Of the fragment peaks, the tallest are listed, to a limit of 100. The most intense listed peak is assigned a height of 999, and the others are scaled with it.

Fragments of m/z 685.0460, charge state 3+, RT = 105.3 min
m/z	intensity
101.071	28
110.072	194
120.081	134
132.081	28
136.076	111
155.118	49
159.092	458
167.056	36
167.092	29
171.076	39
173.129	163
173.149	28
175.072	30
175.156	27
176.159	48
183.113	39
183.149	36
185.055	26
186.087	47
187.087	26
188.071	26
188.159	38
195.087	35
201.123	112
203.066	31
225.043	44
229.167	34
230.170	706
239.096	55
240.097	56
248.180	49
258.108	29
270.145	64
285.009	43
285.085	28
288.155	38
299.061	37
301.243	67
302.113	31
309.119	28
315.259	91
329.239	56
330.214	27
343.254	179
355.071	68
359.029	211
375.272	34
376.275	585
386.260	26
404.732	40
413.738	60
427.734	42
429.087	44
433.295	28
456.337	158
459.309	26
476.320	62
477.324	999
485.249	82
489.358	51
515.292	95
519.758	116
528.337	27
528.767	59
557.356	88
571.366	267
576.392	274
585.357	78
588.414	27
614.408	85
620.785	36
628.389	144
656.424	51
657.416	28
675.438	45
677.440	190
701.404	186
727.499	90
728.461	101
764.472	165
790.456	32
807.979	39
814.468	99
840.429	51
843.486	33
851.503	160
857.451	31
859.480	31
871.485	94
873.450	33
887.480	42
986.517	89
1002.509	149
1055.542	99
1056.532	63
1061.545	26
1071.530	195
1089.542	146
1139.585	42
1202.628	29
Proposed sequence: none found

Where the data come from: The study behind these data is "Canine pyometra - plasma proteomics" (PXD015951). Origin (species): Canis lupus familiaris. Sample details: material: blood plasma. Proteins were proteolysed with trypsin. These spectra were measured on Q Exactive Plus.